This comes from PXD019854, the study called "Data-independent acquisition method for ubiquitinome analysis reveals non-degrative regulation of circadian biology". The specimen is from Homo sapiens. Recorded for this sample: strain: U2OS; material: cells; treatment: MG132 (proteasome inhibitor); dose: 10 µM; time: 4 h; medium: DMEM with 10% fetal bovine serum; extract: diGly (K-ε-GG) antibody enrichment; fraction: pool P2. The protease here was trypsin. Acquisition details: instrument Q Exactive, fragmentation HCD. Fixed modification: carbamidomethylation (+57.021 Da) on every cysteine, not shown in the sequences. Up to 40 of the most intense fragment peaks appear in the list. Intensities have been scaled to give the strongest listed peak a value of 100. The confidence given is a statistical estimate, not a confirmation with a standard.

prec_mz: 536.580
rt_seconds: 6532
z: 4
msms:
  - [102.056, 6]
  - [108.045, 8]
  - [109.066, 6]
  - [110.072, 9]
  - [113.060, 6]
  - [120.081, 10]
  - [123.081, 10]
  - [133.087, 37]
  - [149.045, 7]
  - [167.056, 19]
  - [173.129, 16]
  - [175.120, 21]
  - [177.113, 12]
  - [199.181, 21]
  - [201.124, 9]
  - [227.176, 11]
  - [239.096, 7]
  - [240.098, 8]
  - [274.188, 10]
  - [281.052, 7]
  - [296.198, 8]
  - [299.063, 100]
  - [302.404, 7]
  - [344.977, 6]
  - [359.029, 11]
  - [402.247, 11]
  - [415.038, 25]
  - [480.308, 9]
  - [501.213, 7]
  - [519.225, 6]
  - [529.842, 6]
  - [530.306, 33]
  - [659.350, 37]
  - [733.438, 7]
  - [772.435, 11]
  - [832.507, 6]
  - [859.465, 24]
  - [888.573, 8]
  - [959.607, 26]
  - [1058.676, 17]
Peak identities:
ion	m/z
y_5	659.350
y_4	530.306
b_9	959.607
y_7	859.465
a_2	199.181
y_1	175.120
b_10	1058.676
int LS-CO	173.129
b_2	227.176
y_6	772.435
y_3	402.247
y_2	274.188
b_9++	480.308
int LS	201.124
imm H	110.072
b_8	888.573
b_10++	529.842
imm E	102.056
Top hit: LLILHQAVAVILSLEQQVR
Match confidence: confident, 99%
Formula: C98H171N27O26 | Bonds covered: 11 of 18 | Order taken from the database: I3-V8